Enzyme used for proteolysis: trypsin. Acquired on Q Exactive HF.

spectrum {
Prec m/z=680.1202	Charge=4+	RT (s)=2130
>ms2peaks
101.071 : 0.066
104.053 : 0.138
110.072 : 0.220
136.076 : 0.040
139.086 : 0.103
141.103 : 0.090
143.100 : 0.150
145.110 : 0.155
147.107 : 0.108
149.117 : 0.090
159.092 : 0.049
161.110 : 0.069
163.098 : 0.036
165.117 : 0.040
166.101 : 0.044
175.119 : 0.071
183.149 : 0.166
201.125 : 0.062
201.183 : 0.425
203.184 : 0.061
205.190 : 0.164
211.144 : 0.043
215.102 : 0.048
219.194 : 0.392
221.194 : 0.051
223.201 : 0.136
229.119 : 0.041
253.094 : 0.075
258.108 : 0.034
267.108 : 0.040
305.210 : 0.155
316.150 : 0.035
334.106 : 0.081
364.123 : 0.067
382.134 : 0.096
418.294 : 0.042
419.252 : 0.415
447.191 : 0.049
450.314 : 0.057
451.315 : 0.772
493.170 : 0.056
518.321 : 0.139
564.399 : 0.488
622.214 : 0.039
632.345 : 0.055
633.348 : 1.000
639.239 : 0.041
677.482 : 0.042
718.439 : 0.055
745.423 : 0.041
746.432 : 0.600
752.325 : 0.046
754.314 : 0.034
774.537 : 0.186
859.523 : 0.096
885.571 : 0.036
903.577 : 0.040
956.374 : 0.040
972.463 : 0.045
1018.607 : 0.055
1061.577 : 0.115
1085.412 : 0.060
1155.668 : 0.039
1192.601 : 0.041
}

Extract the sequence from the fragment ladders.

The 4+ precursor ion, m/z 680.1202, has neutral mass 2716.452 Da.

y ions: C-terminus first, starting mass water plus a proton (19.018):
y1 451.315: +432.297 = K(+304.21)
y2 564.399: +113.084 = L/I
y3 677.482: +113.083 = L/I
y4 774.537: +97.055 = P
y5 903.577: +129.040 = E
y6 1018.607: +115.030 = D
y7 1155.668: +137.061 = H
From the last y ion to the whole peptide (MH+): 1561.79 = residues left unassigned

b-ion series, N-terminus onward, starting at 1.007 (a proton):
b1 419.252: +418.245 = N with the terminal +304.21
b2 518.321: +99.069 = V
b3 633.348: +115.027 = D
b4 746.432: +113.084 = L/I
b5 859.523: +113.091 = L/I
b7 1061.577: +202.054 = a gap, perhaps D + S
b8 1192.601: +131.024 = M

Across the two ladders, b 1192.601 to the complement of y 1155.668: 370.20 = residues left unassigned

What the steps support is (+304.21)-NVDLL<202.054>M<370.20>HDEPLLK(+304.21); they leave the rest open. L = Leu or Ile.

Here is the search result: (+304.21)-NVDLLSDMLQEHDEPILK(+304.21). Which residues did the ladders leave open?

- SD: calculated 202.059, observed 202.054
- LQE: calculated 370.185, observed 370.20
Its calculated mass is 2716.457 Da, and the precursor gives 2716.452.

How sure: 0.99
Ion assignments: 451.315 y1; 564.399 y2; 677.482 y3; 774.537 y4; 903.577 y5; 1018.607 y6; 1155.668 y7; 419.252 b1; 518.321 b2; 633.348 b3; 746.432 b4; 859.523 b5; 1061.577 b7; 1192.601 b8; 972.463 b14(2+); 885.571 y5-H2O; 718.439 a4; 183.149 internal PI-CO; 211.144 internal PI; 215.102 internal VD; 229.119 internal DL; 253.094 internal HD; 258.108 internal QE; 267.108 internal EH; 316.150 internal LSD; 334.106 internal SDM; 364.123 internal EHD-H2O; 382.134 internal EHD; 447.191 internal LSDM; 101.071 imm. Q; 104.053 imm. M; 110.072 imm. H; 305.210 cleaved tag